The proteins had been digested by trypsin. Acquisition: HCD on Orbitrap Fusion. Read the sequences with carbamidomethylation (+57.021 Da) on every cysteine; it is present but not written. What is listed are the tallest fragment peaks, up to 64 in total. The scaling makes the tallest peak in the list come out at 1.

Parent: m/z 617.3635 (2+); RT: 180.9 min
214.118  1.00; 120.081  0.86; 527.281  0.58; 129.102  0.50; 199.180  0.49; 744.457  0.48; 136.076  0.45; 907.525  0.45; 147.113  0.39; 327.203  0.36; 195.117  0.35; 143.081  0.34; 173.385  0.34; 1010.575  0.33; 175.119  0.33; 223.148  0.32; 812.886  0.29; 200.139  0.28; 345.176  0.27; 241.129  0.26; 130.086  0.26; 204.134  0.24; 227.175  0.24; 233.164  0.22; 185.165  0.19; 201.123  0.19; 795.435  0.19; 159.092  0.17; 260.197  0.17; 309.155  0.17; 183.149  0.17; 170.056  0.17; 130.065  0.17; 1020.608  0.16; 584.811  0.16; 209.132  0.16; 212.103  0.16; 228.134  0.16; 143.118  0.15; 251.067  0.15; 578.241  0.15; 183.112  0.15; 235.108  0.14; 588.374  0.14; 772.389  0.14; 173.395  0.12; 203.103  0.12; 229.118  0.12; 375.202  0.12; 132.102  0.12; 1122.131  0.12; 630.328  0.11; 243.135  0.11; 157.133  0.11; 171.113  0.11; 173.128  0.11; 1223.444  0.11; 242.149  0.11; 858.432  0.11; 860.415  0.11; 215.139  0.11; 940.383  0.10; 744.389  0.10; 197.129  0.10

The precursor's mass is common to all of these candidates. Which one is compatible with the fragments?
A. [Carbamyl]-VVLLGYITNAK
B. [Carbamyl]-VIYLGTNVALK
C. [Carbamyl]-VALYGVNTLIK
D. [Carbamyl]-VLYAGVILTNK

[Carbamyl]-VALYGVNTLIK, choice C. Counting the matched b and y ions gives 3 for A, 3 for B, 9 for C and 4 for D.

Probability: 90%
Annotation: b2 214.12 | y1-H2O 129.10 | y7 744.46 | imm. Y 136.08 | y8 907.53 | y1 147.11 | b3 327.20 | b1 143.08 | y1-NH3 130.09 | y2 260.20 | y9 1020.61 | y5 588.37